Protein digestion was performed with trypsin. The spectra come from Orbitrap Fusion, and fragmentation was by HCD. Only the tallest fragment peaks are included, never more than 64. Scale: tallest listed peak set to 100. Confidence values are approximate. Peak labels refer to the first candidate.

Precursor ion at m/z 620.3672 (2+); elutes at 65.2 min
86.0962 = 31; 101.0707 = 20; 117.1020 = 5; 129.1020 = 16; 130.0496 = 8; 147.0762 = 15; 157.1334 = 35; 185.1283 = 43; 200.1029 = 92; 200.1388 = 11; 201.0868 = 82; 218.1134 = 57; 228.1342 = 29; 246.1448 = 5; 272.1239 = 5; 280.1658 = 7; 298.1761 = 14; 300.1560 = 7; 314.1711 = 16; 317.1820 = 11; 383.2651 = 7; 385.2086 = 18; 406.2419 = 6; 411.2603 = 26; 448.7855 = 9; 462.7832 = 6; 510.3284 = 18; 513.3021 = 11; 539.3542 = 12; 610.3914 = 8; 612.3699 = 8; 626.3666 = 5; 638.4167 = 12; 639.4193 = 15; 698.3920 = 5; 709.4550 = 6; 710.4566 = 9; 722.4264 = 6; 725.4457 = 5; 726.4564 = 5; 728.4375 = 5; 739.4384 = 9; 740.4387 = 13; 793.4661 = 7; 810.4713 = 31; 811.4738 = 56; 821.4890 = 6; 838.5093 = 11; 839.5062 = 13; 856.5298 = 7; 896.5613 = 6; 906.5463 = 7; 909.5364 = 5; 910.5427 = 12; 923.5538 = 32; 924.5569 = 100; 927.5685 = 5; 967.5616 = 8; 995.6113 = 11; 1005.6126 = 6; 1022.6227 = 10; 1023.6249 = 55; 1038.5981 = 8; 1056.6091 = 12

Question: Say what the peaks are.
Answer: L/I immonium at 86.0962 | Q immonium at 101.0707 | a2+ at 157.1334 | b2+ at 185.1283 | y2-H2O+ at 200.1029 | y2-NH3+ at 201.0868 | y2+ at 218.1134 | int AEA at 272.1239 | int PSL-H2O at 280.1658 | int PSL at 298.1761 | y3-NH3+ at 300.1560 | b3+ at 314.1711 | y3+ at 317.1820 | b4+ at 385.2086 | int PSLL at 411.2603 | int PSLLV at 510.3284 | b5+ at 513.3021 | y6-H2O+ at 612.3699 | b8+ at 810.4713 | y8-NH3+ at 838.5093 | y9-NH3+ at 909.5364 | b9+ at 923.5538 | b10+ at 1022.6227

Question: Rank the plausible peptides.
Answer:
1) LAEAKPSLLVQA (prob. 0.99)

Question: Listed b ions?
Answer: b2, b3, b4, b5, b8, b9 and b10.

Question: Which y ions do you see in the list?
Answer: y2 and y3.

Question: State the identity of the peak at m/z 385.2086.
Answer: It is b4+ at m/z 385.2086: the first 4 residues (LAEA), charge 1+.